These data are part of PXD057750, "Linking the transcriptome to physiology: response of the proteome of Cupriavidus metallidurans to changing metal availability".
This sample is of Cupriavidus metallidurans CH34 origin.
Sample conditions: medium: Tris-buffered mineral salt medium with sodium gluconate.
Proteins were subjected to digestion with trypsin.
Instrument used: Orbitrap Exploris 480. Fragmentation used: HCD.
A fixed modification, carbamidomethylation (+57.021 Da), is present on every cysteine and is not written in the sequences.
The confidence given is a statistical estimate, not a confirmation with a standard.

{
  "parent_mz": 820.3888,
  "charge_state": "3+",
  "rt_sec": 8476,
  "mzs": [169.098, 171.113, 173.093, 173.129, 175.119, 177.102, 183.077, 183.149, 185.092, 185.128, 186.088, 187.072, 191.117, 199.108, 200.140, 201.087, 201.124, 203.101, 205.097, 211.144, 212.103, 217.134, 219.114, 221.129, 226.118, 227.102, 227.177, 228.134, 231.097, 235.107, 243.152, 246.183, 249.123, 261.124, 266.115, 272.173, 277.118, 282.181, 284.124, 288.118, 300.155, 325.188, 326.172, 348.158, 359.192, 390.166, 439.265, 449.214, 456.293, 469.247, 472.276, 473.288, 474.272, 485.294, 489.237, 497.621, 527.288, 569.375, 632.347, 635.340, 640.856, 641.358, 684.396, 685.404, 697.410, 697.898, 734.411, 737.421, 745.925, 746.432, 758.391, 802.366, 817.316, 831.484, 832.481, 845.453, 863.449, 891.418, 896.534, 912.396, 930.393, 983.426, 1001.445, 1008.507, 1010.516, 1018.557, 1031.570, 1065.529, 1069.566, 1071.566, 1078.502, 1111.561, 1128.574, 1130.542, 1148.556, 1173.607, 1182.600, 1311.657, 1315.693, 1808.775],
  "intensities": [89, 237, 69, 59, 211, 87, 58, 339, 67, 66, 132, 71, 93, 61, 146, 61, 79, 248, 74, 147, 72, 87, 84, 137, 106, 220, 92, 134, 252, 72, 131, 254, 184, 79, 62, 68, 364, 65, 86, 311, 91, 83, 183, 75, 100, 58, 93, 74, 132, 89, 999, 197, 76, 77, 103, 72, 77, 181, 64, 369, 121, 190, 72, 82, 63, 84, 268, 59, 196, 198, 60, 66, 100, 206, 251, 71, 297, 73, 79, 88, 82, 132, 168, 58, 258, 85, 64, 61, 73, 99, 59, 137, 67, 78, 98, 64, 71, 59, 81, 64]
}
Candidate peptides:
  TEGVADDELAFEATFEVYPEVK [99%]
Modified residues: none
Molecular formula: C111H163N23O40
Explained intensity: 37%
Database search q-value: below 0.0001
Protein's organism: Cupriavidus metallidurans
Observed mass: 2458.145 Da
Residues the ladder does not order: T1-E2, V4-E8, P19-E20, V21-K22
Ions assigned: {"203.101": "a2", "228.134": "GVA internal", "231.097": "b2", "246.183": "y2", "288.118": "b3", "326.172": "PEV internal", "359.192": "y6-NH3²⁺", "390.166": "YPE internal", "472.276": "y4", "489.237": "EVYP internal", "635.340": "y5", "734.411": "y6", "817.316": "b8", "845.453": "y7-H2O", "863.449": "y7", "912.396": "b9-H2O", "930.393": "b9", "983.426": "b10-H2O", "1001.445": "b10", "1010.516": "y8", "1111.561": "y9", "1182.600": "y10", "1311.657": "y11"}